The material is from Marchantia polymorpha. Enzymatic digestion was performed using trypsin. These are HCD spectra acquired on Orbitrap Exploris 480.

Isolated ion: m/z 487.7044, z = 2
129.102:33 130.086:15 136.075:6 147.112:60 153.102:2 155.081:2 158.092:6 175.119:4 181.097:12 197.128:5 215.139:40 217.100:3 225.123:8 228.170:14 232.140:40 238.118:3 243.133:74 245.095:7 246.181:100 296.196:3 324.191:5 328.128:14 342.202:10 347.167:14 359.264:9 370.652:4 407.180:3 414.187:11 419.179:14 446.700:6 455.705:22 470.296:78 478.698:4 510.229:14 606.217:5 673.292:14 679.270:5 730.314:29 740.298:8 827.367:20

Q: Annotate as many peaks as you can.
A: 175.119: y1 +R, 232.140: y2 +G, 347.167: y3 +D, 510.229: y4 +Y, 673.292: y5 +Y, 730.314: y6 +G, 827.367: y7 +P, 414.187: y7++, 245.095: b2 +M[+15.9949]P, 158.092: y1-NH3, 181.097: b2-CH4SO, 238.118: b3-CH4SO, 679.270: b6-CH4SO, 217.100: a2, 455.705: p-CH4SO++, 478.698: p-H2O++, 136.075: immonium Y

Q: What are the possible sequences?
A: {"M[+15.9949]PGYYDGR": "near certain"}